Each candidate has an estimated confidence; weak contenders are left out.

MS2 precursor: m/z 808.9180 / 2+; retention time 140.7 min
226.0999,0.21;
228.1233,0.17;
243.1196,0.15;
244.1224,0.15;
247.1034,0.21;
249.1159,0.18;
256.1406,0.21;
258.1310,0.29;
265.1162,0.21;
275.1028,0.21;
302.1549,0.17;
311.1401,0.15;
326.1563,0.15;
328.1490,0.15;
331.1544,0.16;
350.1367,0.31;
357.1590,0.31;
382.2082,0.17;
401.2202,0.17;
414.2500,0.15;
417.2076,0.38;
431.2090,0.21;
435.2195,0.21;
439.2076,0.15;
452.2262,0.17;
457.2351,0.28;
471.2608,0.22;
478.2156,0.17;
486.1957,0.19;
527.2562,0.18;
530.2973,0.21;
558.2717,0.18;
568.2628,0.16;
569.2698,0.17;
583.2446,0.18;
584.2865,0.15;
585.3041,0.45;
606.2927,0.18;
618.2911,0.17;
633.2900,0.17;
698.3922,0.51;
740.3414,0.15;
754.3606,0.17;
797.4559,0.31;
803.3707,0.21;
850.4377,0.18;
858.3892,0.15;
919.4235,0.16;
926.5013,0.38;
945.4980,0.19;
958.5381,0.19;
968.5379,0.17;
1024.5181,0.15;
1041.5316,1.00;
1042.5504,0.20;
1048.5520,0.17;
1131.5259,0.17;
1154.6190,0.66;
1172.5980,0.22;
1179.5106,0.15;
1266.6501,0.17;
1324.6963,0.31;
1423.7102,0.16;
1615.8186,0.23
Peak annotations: 1041.53 -> y(9) | 1154.62 -> y(10) | 698.39 -> y(6) | 585.30 -> y(5) | 926.50 -> y(8) | 350.14 -> b(3) | 1324.70 -> y(12) | 797.46 -> y(7) | 471.26 -> y(4) | 265.12 -> a(2) | 275.10 -> b(2)-H2O | 919.42 -> b(8) | 1024.52 -> y(9)-NH3
Likeliest peptide: EYGLIDEVINQRPA [high]
Modifications: none
Precursor error: +0.5 ppm
Intensity explained: 34%
Cleavages seen: 9 of 13
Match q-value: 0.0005

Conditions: Native proteomes of marine sediment microbial communities from sites along a latitudinal temperature gradient were analysed by shotgun proteomics. The study asks whether enzyme thermal adaptation to habitat temperature (mean annual temperature and variability) explains microbiome thermal plasticity. Experimental condition: organism: marine sediment microbial community; material: marine sediment proteome. The protease here was trypsin. Instrument of acquisition: TripleTOF 5600.